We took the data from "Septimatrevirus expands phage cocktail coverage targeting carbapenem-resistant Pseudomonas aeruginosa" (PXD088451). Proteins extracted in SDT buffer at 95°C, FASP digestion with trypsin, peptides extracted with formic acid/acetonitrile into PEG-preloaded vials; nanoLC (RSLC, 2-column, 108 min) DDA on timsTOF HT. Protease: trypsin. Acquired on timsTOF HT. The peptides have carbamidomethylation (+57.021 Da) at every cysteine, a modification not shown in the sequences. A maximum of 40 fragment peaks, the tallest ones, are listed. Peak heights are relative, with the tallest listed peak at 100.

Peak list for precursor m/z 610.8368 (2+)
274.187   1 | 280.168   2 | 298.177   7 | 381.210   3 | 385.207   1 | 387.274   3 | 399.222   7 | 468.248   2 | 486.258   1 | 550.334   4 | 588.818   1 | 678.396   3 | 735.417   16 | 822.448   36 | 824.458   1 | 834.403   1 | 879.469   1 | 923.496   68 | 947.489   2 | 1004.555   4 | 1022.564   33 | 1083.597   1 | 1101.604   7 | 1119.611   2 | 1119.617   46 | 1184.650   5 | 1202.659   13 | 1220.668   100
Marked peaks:
- y2, 274.187
- y3, 387.274
- y4, 550.334
- y5, 678.396
- y6, 735.417
- y7, 822.448
- y8, 923.496
- y9, 1022.564
- y10, 1119.617
- b3, 298.177
- b4, 399.222
- b5, 486.258
- b8, 834.403
- b9, 947.489
- y9-H2O, 1004.555
- y10-H2O, 1101.604
- b3-H2O, 280.168
- b4-H2O, 381.210
- b5-H2O, 468.248
- prec, 1220.668
- internal PVTS, 385.207
Rank 1: TPVTSGQYIVR 99%
PTMs: none | Formula: C54H89N15O17 | Precursor mass error: +2.4 ppm | Explained intensity: 93% | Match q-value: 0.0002